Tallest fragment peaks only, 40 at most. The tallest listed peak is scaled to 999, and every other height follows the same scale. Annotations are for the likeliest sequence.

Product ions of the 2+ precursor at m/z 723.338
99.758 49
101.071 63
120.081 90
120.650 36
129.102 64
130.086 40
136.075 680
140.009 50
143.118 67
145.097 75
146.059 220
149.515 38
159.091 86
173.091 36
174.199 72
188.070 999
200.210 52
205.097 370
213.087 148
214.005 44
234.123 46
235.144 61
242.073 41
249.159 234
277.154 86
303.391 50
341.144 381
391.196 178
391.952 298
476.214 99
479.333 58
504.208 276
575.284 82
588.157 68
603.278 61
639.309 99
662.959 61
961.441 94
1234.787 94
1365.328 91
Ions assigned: 205.097 [y1+]; 277.154 [b2+]; 391.196 [b3+]; 639.309 [b5+]; 961.441 [b8-H2O+]; 249.159 [a2+]; 341.144 [internal PDQ]; 504.208 [internal PDQY]; 603.278 [internal PDQYV]; 101.071 [Imm-Q]; 120.081 [Imm-F]; 136.075 [Imm-Y]; 159.091 [Imm-W]
Ranking:
1. YINFTPDQYVW (probable, 90%)
PTMs: none | Molecular formula: C71H92N14O19 | Calculated monoisotopic mass: 1444.6663 Da | Backbone bonds with an ion: 4 of 10 | Species: Schistosoma mansoni | Order taken from the database: Y1-I2, F4-T5, P6-V10

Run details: The analysed material came from Schistosoma mansoni. Sample conditions: material: esophageal fragment of adult worm; time: adult, 45 days after mouse infection. The peptides come from proteins digested with trypsin. The instrument in this experiment was Q Exactive HF.